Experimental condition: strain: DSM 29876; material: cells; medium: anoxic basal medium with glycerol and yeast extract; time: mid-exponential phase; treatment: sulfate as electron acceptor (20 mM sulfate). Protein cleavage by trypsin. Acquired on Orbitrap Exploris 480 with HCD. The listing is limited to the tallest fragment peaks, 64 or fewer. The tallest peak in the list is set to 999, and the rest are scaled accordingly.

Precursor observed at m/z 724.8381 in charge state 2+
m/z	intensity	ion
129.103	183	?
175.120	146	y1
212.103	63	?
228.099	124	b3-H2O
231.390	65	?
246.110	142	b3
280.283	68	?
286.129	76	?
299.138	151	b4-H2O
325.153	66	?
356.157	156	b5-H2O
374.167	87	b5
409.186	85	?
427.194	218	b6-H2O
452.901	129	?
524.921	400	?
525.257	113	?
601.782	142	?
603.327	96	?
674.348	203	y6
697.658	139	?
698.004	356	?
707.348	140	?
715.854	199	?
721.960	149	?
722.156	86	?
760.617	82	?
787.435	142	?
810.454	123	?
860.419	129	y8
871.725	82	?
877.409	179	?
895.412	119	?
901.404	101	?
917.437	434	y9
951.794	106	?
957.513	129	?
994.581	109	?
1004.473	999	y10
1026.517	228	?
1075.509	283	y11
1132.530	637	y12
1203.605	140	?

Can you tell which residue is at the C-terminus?
Residue: arginine (R).

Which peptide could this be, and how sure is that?
1) SGTAGASGGEAEIEGR: firm, 99%

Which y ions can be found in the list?
y1, y6, y8, y9, y10, y11 and y12.

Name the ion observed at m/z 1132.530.
The ion y12 gives the peak at m/z 1132.530; it corresponds to the last 12 residues (GASGGEAEIEGR), charge 1+.